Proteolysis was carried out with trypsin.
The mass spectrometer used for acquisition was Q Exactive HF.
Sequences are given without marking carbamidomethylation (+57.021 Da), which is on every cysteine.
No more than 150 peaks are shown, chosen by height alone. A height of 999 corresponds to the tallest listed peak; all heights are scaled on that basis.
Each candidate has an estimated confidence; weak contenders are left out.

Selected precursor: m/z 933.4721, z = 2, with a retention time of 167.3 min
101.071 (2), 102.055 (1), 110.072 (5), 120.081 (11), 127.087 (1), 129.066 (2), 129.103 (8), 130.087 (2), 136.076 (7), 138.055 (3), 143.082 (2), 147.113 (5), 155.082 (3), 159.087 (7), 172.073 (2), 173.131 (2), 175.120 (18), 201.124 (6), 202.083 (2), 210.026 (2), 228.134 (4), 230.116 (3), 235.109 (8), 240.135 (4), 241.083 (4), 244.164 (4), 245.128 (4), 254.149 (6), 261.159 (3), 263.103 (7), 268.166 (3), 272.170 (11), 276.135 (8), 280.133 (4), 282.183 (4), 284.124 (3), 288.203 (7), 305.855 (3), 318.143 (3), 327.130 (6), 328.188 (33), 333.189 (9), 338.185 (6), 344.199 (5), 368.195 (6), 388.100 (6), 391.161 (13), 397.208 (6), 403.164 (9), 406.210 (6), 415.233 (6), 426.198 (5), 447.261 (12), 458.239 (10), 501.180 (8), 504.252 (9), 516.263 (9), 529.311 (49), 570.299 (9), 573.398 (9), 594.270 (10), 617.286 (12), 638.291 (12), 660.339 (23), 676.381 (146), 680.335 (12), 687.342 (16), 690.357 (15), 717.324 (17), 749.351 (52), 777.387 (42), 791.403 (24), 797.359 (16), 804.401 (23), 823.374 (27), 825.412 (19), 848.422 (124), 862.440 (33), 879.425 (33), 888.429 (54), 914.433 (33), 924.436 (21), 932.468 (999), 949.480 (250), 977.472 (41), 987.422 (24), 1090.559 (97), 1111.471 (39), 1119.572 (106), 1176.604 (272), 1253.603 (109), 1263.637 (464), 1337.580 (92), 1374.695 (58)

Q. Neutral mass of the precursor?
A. First m/z − 1.00728, then × 2: 1864.930 Da.

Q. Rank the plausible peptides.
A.
- LVDFQSGGITGDFPVSAR [99%]

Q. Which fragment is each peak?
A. 101.071 Q immonium, 120.081 F immonium, 175.120 y1, 202.083 SGG internal, 228.134 GGI internal, 235.109 DF-CO internal, 245.128 FP internal, 263.103 DF internal, 276.135 FQ internal, 328.188 b3, 333.189 y3, 344.199 FPV internal, 391.161 DFQ internal, 415.233 y4-NH3, 529.311 y5, 676.381 y6, 687.342 y14-H2O^2+, 690.357 b6, 791.403 y7, 804.401 b8, 848.422 y8, 949.480 y9, 1119.572 y11, 1176.604 y12, 1263.637 y13

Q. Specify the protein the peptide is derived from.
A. WD domain, G-beta repeat-containing protein (BN1205_015270, B9PGW0, Toxoplasma gondii), residues 436 to 453.